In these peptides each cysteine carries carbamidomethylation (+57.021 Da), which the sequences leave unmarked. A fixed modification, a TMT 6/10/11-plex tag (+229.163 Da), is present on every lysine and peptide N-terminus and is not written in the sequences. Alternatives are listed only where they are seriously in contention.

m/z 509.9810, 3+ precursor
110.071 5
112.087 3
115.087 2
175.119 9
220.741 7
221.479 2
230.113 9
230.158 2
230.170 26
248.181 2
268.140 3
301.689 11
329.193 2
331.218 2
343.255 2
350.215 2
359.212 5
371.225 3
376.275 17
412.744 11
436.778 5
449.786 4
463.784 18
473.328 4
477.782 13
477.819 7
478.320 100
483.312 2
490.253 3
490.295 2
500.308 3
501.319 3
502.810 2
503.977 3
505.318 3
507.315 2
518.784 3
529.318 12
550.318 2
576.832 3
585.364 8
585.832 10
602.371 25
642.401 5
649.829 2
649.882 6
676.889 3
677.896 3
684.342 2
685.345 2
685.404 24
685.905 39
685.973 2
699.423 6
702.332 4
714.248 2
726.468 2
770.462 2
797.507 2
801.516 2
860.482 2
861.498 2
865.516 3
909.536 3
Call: EGIIGARPEK, 0.99
Modifications: only the fixed ones | Precursor error: +1.7 ppm | Bond coverage: 8 of 9 | Species: Oceanidesulfovibrio marinus | Order not shown by the fragments: G2-I3
Annotation:
110.071 5 n/a
112.087 3 immonium R-17
115.087 2 n/a
175.119 9 n/a
220.741 7 n/a
221.479 2 n/a
230.113 9 n/a
230.158 2 n/a
230.170 26 tag ion
248.181 2 n/a
268.140 3 n/a
301.689 11 y(3)^2+
329.193 2 n/a
331.218 2 a(1)
343.255 2 n/a
350.215 2 n/a
359.212 5 b(1)
371.225 3 y(4)-17^2+
376.275 17 y(1)
412.744 11 n/a
436.778 5 n/a
449.786 4 n/a
463.784 18 b(7)^2+
473.328 4 n/a
477.782 13 n/a
477.819 7 n/a
478.320 100 n/a
483.312 2 n/a
490.253 3 n/a
490.295 2 n/a
500.308 3 y(7)^2+
501.319 3 a(3)
502.810 2 n/a
503.977 3 p-18^3+
505.318 3 y(2)
507.315 2 n/a
518.784 3 n/a
529.318 12 b(3)
550.318 2 n/a
576.832 3 b(9)^2+
585.364 8 y(9)^2+
585.832 10 n/a
602.371 25 y(3)
642.401 5 b(4)
649.829 2 n/a
649.882 6 n/a
676.889 3 n/a
677.896 3 n/a
684.342 2 n/a
685.345 2 n/a
685.404 24 n/a
685.905 39 n/a
685.973 2 n/a
699.423 6 b(5)
702.332 4 n/a
714.248 2 n/a
726.468 2 n/a
770.462 2 b(6)
797.507 2 n/a
801.516 2 n/a
860.482 2 n/a
861.498 2 n/a
865.516 3 n/a
909.536 3 b(7)-17

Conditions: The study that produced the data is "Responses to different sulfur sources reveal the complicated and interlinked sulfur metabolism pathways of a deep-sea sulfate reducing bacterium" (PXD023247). The sample comes from Oceanidesulfovibrio marinus. Recorded for this sample: run type: fraction series; strain: CS1; material: cells. Digestion enzyme: trypsin. MS instrument: Q Exactive Plus | fragmentation: HCD.